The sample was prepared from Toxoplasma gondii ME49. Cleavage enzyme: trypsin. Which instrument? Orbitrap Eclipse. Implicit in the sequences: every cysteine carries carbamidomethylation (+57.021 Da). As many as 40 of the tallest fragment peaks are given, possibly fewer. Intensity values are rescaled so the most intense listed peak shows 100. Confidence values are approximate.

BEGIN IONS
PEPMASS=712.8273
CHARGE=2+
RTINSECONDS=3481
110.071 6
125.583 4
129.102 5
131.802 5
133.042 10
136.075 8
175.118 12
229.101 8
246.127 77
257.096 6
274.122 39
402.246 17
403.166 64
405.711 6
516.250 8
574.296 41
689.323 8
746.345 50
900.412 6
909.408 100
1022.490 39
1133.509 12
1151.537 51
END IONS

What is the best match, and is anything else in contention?
CLEIYGDGDNLR, probability 0.99

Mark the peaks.
133.042 = a1 | 136.075 = immonium Y | 175.118 = y1 | 246.127 = a2 | 274.122 = b2 | 402.246 = y3 | 403.166 = b3 | 516.250 = b4 | 574.296 = y5 | 689.323 = y6 | 746.345 = y7 | 909.408 = y8 | 1022.490 = y9 | 1151.537 = y10

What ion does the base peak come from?
mz=909.408; ion=y8; description=the last 8 residues (YGDGDNLR), charge 1+

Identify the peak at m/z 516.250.
Ion b4 is the peak at m/z 516.250: the first 4 residues (CLEI), charge 1+.

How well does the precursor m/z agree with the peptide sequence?
Compared with the calculated m/z (712.8274), the error amounts to -0.1 ppm.

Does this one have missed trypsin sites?
No missed cleavages.